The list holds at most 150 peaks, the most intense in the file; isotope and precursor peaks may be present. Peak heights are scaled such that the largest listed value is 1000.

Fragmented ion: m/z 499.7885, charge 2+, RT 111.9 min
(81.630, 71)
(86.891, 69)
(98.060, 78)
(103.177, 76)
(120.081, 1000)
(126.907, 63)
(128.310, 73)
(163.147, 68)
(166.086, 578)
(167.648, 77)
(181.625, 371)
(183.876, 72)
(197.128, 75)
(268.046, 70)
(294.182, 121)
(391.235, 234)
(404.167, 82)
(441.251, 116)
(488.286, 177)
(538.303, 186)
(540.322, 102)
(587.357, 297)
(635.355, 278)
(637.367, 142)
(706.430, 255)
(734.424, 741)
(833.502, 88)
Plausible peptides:
#1 VPPPPVFVF (confidence 95%)
Mods: none
Elemental formula: C53H75N9O10
Calculated mass: 997.5637 Da
Mass error: -1.2 ppm
Matched intensity: 79%
Bond coverage: 7 of 8
Order not shown by the fragments: V1-P2
Annotation: 120.081: imm. F; 166.086: y1; 197.128: b2; 294.182: b3; 391.235: b4; 441.251: internal-PPVF; 488.286: b5; 538.303: internal-PPPVF; 540.322: internal-PPVFV; 587.357: b6; 635.355: internal-PPPPVF; 637.367: internal-PPPVFV; 706.430: a7; 734.424: b7; 833.502: b8

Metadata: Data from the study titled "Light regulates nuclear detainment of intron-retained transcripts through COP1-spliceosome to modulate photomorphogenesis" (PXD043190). Taxonomy: Arabidopsis thaliana. Experimental condition: genotype: DCS1 overexpression (YFP tag); treatment: immunoprecipitation bait DCS1 (YFP tag). Proteolytic enzyme: trypsin. Mass spectrometer Orbitrap Fusion, fragmentation HCD.